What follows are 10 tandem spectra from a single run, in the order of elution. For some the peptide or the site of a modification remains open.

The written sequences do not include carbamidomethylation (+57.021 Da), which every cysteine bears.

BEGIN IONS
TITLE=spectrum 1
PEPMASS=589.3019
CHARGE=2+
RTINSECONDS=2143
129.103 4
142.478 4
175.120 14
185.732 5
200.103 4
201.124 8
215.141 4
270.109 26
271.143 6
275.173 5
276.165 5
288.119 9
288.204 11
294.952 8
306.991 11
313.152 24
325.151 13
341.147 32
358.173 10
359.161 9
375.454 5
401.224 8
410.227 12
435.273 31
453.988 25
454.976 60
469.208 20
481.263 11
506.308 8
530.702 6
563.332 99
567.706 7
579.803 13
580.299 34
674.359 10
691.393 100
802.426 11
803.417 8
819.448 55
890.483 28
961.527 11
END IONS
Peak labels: 175.120 is y1+, 288.204 is y2+, 435.273 is y3+, 506.308 is y4+, 563.332 is y5+, 691.393 is y6+, 819.448 is y7+, 410.227 is y7++, 890.483 is y8+, 961.527 is y9+, 481.263 is y9++, 288.119 is b3+, 359.161 is b4+, 674.359 is y6-NH3+, 802.426 is y7-NH3+, 270.109 is b3-H2O+, 341.147 is b4-H2O+, 469.208 is b5-H2O+, 580.299 is prec-H2O++, 200.103 is internal AQ, 271.143 is internal AAQ, 358.173 is internal SAAQ
Likeliest peptide: Q[Deamidated]SAAQQGAFLR - firm
Modifications: deamidation on Q1; Formula: C50H80N16O17; Residues whose order the peaks leave open: Q1-S2

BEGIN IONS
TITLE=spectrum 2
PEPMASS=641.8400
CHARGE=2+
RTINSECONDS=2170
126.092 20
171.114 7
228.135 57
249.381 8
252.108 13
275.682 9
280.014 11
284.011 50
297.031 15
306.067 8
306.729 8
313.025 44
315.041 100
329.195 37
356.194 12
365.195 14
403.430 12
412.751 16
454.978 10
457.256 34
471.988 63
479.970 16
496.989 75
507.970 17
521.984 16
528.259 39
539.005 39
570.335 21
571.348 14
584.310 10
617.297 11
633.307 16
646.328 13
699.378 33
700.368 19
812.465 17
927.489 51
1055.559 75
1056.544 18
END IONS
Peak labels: 329.195 is y3+, 457.256 is y4+, 570.335 is y5+, 699.378 is y6+, 812.465 is y7+, 927.489 is y8+, 1055.559 is y9+, 228.135 is b2+, 356.194 is b3+, 584.310 is b5+
Likeliest peptide: [Acetyl]-GKQDLEIQGPR - firm
Modifications: acetylation on the N-terminus; Formula: C54H91N17O19; Residues whose order the peaks leave open: G1-K2, G9-R11

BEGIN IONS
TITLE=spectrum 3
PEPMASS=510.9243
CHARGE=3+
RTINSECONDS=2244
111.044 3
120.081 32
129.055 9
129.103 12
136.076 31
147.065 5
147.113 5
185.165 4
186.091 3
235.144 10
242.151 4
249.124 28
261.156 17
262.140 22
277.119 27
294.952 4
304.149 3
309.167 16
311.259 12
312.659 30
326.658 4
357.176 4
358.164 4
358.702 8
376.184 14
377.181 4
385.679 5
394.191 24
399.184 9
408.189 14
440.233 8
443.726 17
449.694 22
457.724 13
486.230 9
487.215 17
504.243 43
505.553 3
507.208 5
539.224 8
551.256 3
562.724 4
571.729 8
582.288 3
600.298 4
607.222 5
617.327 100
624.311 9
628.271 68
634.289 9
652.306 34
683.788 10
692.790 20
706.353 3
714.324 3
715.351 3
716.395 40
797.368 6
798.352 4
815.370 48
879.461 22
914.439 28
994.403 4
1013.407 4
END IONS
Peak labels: 147.113 is y1+, 261.156 is y2+, 376.184 is y3+, 504.243 is y4+, 617.327 is y5+, 309.167 is y5++, 716.395 is y6+, 358.702 is y6++, 879.461 is y7+, 440.233 is y7++, 539.224 is b5+, 652.306 is b6+, 326.658 is b6++, 815.370 is b7+, 408.189 is b7++, 914.439 is b8+, 457.724 is b8++, 129.103 is y1-H2O+, 486.230 is y4-H2O+, 487.215 is y4-NH3+, 600.298 is y5-NH3+, 706.353 is y12-H2O++, 798.352 is b7-NH3+, 399.184 is b7-H2O++, 624.311 is a6+, 242.151 is internal LQ, 357.176 is internal LQD, 136.076 is imm(Y)
Likeliest peptide: TN[Deamidated]HQGIYVLQDNK - tentative or TNHQ[Deamidated]GIYVLQDNK - tentative
The doubt is over which residue is modified.

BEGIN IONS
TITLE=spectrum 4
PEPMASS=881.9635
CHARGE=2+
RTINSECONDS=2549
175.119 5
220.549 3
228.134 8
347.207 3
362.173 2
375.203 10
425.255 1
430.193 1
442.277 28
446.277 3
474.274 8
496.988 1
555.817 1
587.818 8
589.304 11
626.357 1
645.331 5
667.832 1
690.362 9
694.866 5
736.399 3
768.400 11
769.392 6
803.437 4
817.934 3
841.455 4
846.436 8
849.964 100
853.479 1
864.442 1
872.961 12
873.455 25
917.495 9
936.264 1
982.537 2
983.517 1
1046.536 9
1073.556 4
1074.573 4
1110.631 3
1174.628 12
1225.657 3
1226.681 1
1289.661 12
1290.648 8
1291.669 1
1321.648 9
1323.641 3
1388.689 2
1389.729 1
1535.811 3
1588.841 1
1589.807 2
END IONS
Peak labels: 175.119 is y1+, 442.277 is y4+, 690.362 is y6+, 803.437 is y7+, 917.495 is y8+, 1046.536 is y9+, 1289.661 is y11+, 645.331 is y11++, 694.866 is y12++, 1535.811 is y13+, 768.400 is y13++, 817.934 is y14++, 228.134 is b3+, 375.203 is b4+, 474.274 is b5+, 589.304 is b6+, 846.436 is b8+, 1073.556 is b10+, 1174.628 is b11+, 587.818 is b11++, 1321.648 is b12+, 425.255 is y4-NH3+, 982.537 is y9-CH4SO+, 1110.631 is y10-CH4SO+, 1225.657 is y11-CH4SO+, 736.399 is y13-CH4SO++, 347.207 is a4+, 446.277 is a5+, 849.964 is prec-CH4SO++, 872.961 is prec-H2O++, 873.455 is prec-NH3++, 362.173 is internal FVD
Likeliest peptide: GAVFVDKENLTM[Oxidation]PGLR - firm
Modifications: oxidation on M12; Formula: C77H127N21O24S; Residues whose order the peaks leave open: G1-A2, P13-L15

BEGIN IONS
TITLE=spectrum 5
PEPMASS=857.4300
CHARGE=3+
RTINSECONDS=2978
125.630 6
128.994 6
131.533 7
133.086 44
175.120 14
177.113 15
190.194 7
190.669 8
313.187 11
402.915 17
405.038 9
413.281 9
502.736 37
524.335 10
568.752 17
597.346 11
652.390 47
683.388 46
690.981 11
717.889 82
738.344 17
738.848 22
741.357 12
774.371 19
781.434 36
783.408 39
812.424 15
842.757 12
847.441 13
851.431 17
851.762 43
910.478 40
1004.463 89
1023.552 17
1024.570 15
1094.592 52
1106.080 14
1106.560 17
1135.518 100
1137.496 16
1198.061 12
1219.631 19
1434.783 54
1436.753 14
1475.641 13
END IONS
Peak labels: 175.120 is y1+, 524.335 is y4+, 652.390 is y6+, 781.434 is y7+, 910.478 is y8+, 1023.552 is y9+, 1094.592 is y10+, 597.346 is y11++, 1434.783 is y14+, 717.889 is y14++, 783.408 is y15++, 1004.463 is b9+, 502.736 is b9++, 1135.518 is b10+, 738.344 is b14++, 851.431 is prec-NH3+++, 738.848 is b14++ M+1, 851.762 is prec-NH3+++ M+1
Likeliest peptide: RQESSSSLEMPSGVALEEGAHVLR via the M+1 peak - good
Modifications: none; Formula: C106H177N33O39S; Residues whose order the peaks leave open: R1-E9, P11-G13, G19-A20, H21-L23

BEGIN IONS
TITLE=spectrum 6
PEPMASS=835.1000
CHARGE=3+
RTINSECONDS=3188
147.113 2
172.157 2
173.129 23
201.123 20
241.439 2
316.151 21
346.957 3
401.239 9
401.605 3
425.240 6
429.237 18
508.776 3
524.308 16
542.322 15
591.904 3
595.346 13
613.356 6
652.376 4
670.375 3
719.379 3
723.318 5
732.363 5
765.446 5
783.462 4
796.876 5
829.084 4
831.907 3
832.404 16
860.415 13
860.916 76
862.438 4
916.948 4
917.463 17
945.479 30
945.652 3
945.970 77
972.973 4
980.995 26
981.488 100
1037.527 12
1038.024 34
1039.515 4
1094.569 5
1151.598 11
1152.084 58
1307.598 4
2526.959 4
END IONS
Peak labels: 147.113 is y1+, 1307.598 is y12+, 732.363 is y13++, 796.876 is y14++, 832.404 is y15++, 860.916 is y16++, 917.463 is y17++, 945.970 is y18++, 981.488 is y19++, 1038.024 is y20++, 1094.569 is y21++, 1152.084 is y22++, 201.123 is b2+, 316.151 is b3+, 429.237 is b4+, 542.322 is b5+, 613.356 is b6+, 670.375 is b7+, 783.462 is b8+, 972.973 is y19-NH3++, 524.308 is b5-H2O+, 595.346 is b6-H2O+, 652.376 is b7-H2O+, 765.446 is b8-H2O+, 173.129 is a2+, 401.239 is a4+, 829.084 is prec-H2O+++
Likeliest peptide: TVDLLAGLGAERPETAN[Deamidated]TAQSPYK - tentative or TVDLLAGLGAERPETANTAQ[Deamidated]SPYK - tentative
The doubt is over which residue is modified.

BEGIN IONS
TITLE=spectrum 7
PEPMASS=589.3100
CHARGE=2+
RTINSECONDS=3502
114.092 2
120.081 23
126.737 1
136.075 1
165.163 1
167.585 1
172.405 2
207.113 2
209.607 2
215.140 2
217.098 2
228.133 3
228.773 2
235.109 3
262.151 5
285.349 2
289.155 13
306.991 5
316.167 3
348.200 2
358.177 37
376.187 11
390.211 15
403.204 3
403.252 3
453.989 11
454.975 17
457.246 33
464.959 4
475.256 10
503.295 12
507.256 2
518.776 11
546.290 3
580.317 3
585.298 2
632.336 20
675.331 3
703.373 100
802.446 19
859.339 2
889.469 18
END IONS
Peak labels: 262.151 is y2+, 390.211 is y3+, 503.295 is y4+, 632.336 is y5+, 703.373 is y6+, 802.446 is y7+, 889.469 is y8+, 518.776 is y9++, 289.155 is b2+, 376.187 is b3+, 475.256 is b4+, 546.290 is b5+, 675.331 is b6+, 358.177 is b3-H2O+, 457.246 is b4-H2O+, 114.092 is a1+, 207.113 is internal FS-CO, 217.098 is internal FS-H2O, 235.109 is internal FS, 120.081 is imm(F)
Likeliest peptide: [Acetyl]-VFSVAELQSR - good
Modifications: acetylation on the N-terminus; Formula: C52H84N14O17; Residues whose order the peaks leave open: S9-R10

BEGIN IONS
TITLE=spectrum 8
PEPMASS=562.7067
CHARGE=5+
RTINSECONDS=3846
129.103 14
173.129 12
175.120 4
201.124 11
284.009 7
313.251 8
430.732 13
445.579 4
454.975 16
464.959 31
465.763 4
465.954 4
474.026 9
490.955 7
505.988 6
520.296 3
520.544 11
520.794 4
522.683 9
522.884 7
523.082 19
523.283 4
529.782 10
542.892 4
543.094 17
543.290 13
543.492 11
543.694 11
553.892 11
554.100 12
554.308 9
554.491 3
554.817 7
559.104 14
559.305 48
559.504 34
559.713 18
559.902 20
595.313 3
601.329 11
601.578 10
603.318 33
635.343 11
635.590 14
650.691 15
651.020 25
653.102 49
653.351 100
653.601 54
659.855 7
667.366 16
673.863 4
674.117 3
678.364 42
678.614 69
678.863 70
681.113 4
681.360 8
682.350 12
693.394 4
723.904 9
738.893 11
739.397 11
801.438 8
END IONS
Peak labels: 175.120 is y1+, 529.782 is y9++, 603.318 is y10++, 667.366 is y11++, 723.904 is y12++, 650.691 is y17+++, 693.394 is y18+++, 522.683 is y22^5, 542.892 is y23^5, 201.124 is b2+, 430.732 is b7++, 682.350 is b12++, 738.893 is b13++, 173.129 is a2+, 559.104 is prec-H2O^5, 559.305 is prec-NH3^5, 520.296 is internal MIKF, 522.884 is y22^5 M+1, 523.082 is y22^5 M+2, 523.283 is y22^5 M+3, 559.504 is prec-NH3^5 M+1, 651.020 is y17+++ M+1, 739.397 is b13++ M+1
Likeliest peptide: VTAHWHKGTTLMIKFEEAVIARDR - good
Modifications: none; Formula: C126H201N37O34S; Residues whose order the peaks leave open: A3-H6, G8-M12, E16-D23

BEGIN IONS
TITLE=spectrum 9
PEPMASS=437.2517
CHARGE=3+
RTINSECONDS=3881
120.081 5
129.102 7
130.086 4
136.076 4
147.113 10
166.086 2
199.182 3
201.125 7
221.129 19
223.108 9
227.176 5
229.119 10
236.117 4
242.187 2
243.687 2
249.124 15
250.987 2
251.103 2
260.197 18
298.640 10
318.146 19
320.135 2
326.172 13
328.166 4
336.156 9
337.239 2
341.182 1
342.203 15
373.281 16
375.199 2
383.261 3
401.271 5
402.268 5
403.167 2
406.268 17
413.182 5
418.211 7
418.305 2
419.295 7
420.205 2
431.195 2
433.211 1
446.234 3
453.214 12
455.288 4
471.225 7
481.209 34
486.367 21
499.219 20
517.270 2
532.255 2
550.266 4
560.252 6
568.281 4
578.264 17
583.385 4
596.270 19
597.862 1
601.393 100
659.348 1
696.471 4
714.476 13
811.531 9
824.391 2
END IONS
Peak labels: 147.113 is y1+, 260.197 is y2+, 373.281 is y3+, 486.367 is y4+, 243.687 is y4++, 601.393 is y5+, 714.476 is y6+, 811.531 is y7+, 406.268 is y7++, 249.124 is b2+, 336.156 is b3+, 499.219 is b4+, 596.270 is b5+, 824.391 is b7+, 129.102 is y1-H2O+, 130.086 is y1-NH3+, 242.187 is y2-H2O+, 583.385 is y5-H2O+, 696.471 is y6-H2O+, 318.146 is b3-H2O+, 481.209 is b4-H2O+, 578.264 is b5-H2O+, 221.129 is a2+, 471.225 is a4+, 568.281 is a5+, 199.182 is internal LL-CO, 201.125 is internal LD-CO, 223.108 is internal SY-CO, 227.176 is internal LL, 229.119 is internal LD, 251.103 is internal SY, 326.172 is internal PLD, 342.203 is internal LDL, 455.288 is internal LDLL, 120.081 is imm(F), 136.076 is imm(Y)
Likeliest peptide: TFSYPLDLLLK - firm
Modifications: none; Formula: C64H100N12O17; Residues whose order the peaks leave open: T1-F2

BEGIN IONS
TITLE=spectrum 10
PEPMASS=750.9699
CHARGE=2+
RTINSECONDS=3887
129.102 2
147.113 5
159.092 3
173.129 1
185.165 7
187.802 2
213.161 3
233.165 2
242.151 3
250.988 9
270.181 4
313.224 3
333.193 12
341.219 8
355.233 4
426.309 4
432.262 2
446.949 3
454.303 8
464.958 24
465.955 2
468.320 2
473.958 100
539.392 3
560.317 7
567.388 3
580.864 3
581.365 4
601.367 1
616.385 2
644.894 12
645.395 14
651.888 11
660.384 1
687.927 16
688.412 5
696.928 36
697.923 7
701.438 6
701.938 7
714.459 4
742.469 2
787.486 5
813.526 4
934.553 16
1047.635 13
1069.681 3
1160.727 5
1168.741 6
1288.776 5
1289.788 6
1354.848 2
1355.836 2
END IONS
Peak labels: 147.113 is y1+, 333.193 is y2+, 432.262 is y3+, 560.317 is y5+, 688.412 is y6+, 787.486 is y7+, 934.553 is y8+, 1047.635 is y9+, 1160.727 is y10+, 580.864 is y10++, 616.385 is y11++, 1288.776 is y12+, 644.894 is y12++, 701.438 is y13++, 213.161 is b2+, 270.181 is b3+, 341.219 is b4+, 454.303 is b5+, 567.388 is b6+, 714.459 is b7+, 813.526 is b8+, 1069.681 is b11+, 1168.741 is b12+, 129.102 is y1-H2O+, 185.165 is a2+, 313.224 is a4+, 426.309 is a5+, 539.392 is a6+, 242.151 is internal LGA, 355.233 is internal LGAL, 159.092 is imm(W), 645.395 is y12++ M+1, 701.938 is y13++ M+1, 1289.788 is y12+ M+1
Likeliest peptide: VLGALLFVKGAVWK - firm
Modifications: none; Formula: C75H121N17O15; Residues whose order the peaks leave open: G10-A11

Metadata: The sample derives from Homo sapiens. Cleavage enzyme: trypsin. MS/MS fragmentation: HCD.